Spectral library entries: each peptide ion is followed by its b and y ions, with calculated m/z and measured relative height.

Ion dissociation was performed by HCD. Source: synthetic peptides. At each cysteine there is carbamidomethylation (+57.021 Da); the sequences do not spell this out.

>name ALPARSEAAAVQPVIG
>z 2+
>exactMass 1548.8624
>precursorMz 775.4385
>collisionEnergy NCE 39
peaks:
185.128[11] b2, 189.123[29] y2, 282.181[3] b3, 288.192[4] y3, 353.218[2] b4, 385.245[29] y4,
398.719[3] b8++, 434.238[11] b9++, 469.756[11] b10++, 509.319[9] b5, 519.291[3] b11++, 596.352[2] b6,
631.846[4] b13++, 725.394[16] b7, 796.431[11] b8, 867.468[29] b9, 938.505[100] b10, 954.525[2] y10,
1037.574[54] b11, 1165.632[86] b12, 1361.754[3] b14, 1365.749[2] y14

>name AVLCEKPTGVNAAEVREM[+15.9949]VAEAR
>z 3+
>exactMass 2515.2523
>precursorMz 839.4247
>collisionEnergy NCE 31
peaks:
171.113[23] b2, 175.119[8] y1, 246.156[37] y2, 284.197[18] b3, 444.228[7] b4, 446.236[1] y4,
538.779[7] y9++, 573.270[6] b5, 692.340[1] y6, 701.365[3] b6, 731.359[3] y13++, 798.418[1] b7,
809.404[4] y15++, 821.382[3] y7, 859.928[6] y16++, 899.466[7] b8, 908.455[100] y17++, 972.502[15] y18++,
1037.023[11] y19++, 1117.039[8] y20++, 1136.059[3] b21++, 1173.581[3] y21++

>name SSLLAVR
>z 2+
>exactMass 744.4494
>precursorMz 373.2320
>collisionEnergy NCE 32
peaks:
175.071[16] b2, 175.119[31] y1, 274.187[9] y2, 288.155[4] b3, 345.224[66] y3, 458.309[100] y4,
571.393[50] y5, 658.425[11] y6

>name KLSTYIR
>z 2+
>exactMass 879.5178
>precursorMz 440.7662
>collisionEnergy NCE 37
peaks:
175.119[27] y1, 242.186[4] b2, 288.203[3] y2, 451.266[7] y3, 552.314[11] y4, 639.346[100] y5,
752.430[66] y6

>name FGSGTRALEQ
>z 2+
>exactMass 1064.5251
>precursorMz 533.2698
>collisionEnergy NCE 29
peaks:
147.076[28] y1, 205.097[87] b2, 276.119[10] y2, 292.129[16] b3, 339.172[5] b7++, 349.151[1] b4,
389.203[2] y3, 395.714[9] b8++, 431.225[1] y8++, 460.240[29] y4, 606.299[8] b6, 616.341[6] y5,
677.337[11] b7, 717.389[8] y6, 774.410[26] y7, 790.421[41] b8, 861.442[56] y8, 918.464[57] y9,
919.463[100] b9

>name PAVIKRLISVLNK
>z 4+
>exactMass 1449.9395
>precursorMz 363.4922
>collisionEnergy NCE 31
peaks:
147.113[43] y1, 169.097[68] b2, 187.624[8] y3++, 237.158[2] y4++, 260.181[1] b7+++, 261.156[97] y2,
268.166[33] b3, 297.876[1] b8+++, 326.887[5] b9+++, 333.227[8] b6++, 374.240[100] y3, 381.250[5] b4,
389.769[8] b7++, 428.290[2] y11+++, 446.311[11] b8++, 451.970[3] y12+++, 471.808[2] y8++, 473.308[15] y4,
489.827[31] b9++, 535.856[7] y9++, 539.361[8] b10++, 560.340[11] y5, 592.398[9] y10++, 778.530[2] b7,
891.614[3] b8, 978.646[1] b9

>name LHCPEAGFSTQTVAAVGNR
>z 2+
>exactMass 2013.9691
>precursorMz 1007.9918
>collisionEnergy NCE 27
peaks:
251.150[65] b2, 346.183[15] y3, 411.181[89] b3, 445.252[8] y4, 516.289[7] y5, 587.326[7] y6,
637.276[5] b5, 686.394[4] y7, 708.313[13] b6, 765.335[4] b7, 787.442[4] y8, 802.905[11] y16++,
882.920[50] y17++, 912.403[4] b8, 951.450[29] y18++, 1103.580[17] y11, 1250.649[6] y12, 1307.670[23] y13,
1378.707[13] y14, 1604.803[100] y16, 1669.800[5] b16, 1764.833[24] y17

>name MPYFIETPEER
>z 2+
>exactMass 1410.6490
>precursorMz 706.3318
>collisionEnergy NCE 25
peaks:
175.119[10] y1, 229.101[21] b2, 304.162[10] y2, 392.164[56] b3, 437.219[3] y7++, 510.753[1] y8++,
530.257[36] y4, 539.232[38] b4, 592.285[9] y9++, 631.305[50] y5, 640.812[90] y10++, 652.316[22] b5,
760.347[94] y6, 781.359[15] b6, 873.431[100] y7, 882.407[8] b7, 1020.500[82] y8, 1108.502[4] b9,
1183.563[51] y9, 1237.545[2] b10, 1280.616[16] y10